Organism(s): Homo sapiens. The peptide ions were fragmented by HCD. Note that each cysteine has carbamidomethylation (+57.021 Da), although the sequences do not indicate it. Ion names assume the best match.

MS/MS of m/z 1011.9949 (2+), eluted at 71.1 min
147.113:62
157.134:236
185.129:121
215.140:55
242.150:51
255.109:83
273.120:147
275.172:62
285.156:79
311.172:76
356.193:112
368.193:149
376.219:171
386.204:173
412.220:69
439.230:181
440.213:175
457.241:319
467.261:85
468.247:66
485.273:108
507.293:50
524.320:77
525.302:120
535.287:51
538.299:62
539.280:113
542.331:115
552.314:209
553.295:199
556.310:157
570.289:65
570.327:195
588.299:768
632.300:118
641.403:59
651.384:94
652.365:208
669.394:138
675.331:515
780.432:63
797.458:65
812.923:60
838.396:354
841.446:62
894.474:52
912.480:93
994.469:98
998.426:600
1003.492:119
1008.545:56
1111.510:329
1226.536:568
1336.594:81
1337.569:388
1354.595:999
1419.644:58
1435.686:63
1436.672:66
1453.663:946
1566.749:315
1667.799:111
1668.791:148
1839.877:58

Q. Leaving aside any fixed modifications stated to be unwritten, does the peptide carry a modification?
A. None.

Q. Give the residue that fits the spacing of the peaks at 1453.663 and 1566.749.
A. Spacing 113.086 -> leucine or isoleucine (L/I), residue mass 113.084.

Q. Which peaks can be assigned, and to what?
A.
* 147.11 = y1+
* 275.17 = y2+
* 376.22 = y3+
* 588.30 = y5+
* 675.33 = y6+
* 838.40 = y7+
* 998.43 = y8+
* 1111.51 = y9+
* 1226.54 = y10+
* 1354.60 = y11+
* 1453.66 = y12+
* 1566.75 = y13+
* 1667.80 = y14+
* 185.13 = b2+
* 242.15 = b3+
* 356.19 = b4+
* 457.24 = b5+
* 570.33 = b6+
* 669.39 = b7+
* 797.46 = b8+
* 912.48 = b9+
* 1435.69 = b13+
* 570.29 = y5-H2O+
* 1336.59 = y11-H2O+
* 1337.57 = y11-NH3+
* 439.23 = b5-H2O+
* 440.21 = b5-NH3+
* 552.31 = b6-H2O+
* 553.30 = b6-NH3+
* 651.38 = b7-H2O+
* 652.37 = b7-NH3+
* 780.43 = b8-NH3+
* 894.47 = b9-H2O+
* 1008.55 = b10-NH3+
* 157.13 = a2+
* 542.33 = a6+
* 641.40 = a7+
* 215.14 = int. TL
* 255.11 = int. GNT-H2O
* 273.12 = int. GNT
* 285.16 = int. IGN
* 386.20 = int. IGNT
* 1668.79 = y14+ 13C

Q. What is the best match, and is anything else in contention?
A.
1. AIGNTLVQDICYSPDTQK: 99%